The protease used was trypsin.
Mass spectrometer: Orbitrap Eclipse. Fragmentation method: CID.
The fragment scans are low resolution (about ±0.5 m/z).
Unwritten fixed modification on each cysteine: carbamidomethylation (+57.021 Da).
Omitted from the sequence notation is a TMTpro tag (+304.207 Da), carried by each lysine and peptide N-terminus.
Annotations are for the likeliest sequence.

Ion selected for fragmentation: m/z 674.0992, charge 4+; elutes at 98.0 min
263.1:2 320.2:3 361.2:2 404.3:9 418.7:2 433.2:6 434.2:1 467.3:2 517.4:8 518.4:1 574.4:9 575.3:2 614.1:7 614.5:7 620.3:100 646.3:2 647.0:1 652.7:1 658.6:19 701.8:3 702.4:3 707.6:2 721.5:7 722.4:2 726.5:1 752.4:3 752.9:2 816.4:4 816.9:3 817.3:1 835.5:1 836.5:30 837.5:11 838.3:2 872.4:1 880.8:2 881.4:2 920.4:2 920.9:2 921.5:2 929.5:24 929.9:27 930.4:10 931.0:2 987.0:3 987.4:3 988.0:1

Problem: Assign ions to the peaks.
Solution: y12^2 701.8, y13^2 752.4, y14^2 816.4, y16^2 929.9, y16^3 620.3, y17^2 987.4, y17^3 658.6, b1 404.3, b2 517.4, b3 574.4, b4 721.5, b5 836.5, b2+i 518.4, b3+i 575.3, b4+i 722.4, b5+i 837.5

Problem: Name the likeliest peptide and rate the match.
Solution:
#1 VLGFDPEQTFEVSDEVLAHTR - 0.99